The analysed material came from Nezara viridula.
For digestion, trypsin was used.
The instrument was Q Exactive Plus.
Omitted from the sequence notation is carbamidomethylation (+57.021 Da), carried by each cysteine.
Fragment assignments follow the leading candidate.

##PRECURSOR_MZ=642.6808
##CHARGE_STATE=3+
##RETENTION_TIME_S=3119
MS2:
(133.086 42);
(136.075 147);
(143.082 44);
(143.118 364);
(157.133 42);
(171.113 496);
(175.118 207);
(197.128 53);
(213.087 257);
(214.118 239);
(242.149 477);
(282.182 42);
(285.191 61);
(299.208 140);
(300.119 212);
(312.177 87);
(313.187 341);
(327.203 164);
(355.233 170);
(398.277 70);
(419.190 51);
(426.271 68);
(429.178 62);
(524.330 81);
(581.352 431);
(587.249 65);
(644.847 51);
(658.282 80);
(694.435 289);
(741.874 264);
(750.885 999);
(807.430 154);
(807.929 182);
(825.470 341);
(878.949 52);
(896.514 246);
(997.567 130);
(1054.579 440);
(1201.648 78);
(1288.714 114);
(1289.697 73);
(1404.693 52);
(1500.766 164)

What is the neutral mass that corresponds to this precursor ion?
1925.021 Da, obtained as 3 × (m/z − 1.00728).

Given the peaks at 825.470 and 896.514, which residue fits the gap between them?
Observed 71.044, residue mass 71.037, matched to alanine (A).

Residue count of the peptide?
19 amino acid residues.

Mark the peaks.
175.118 = y1 +R | 312.177 = y2 +H | 524.330 = y4 +LV | 581.352 = y5 +G | 694.435 = y6 +L | 825.470 = y7 +M | 896.514 = y8 +A | 997.567 = y9 +T | 1054.579 = y10 +G | 1201.648 = y11 +F | 644.847 = y12^2 +S | 1500.766 = y14 +PD | 750.885 = y14^2 | 807.430 = y15^2 +L | 171.113 = b2 +VA | 242.149 = b3 +A | 313.187 = b4 +A | 426.271 = b5 +L | 741.874 = y14-H2O^2 | 143.118 = a2 | 285.191 = a4 | 398.277 = a5 | 143.082 = int AA | 213.087 = int PD | 214.118 = int AAA | 282.182 = int ALP | 300.119 = int PDS | 327.203 = int AAAL | 807.929 = y15^2+i

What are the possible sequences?
VAAALPDSFGTAMLGLVHR 0.99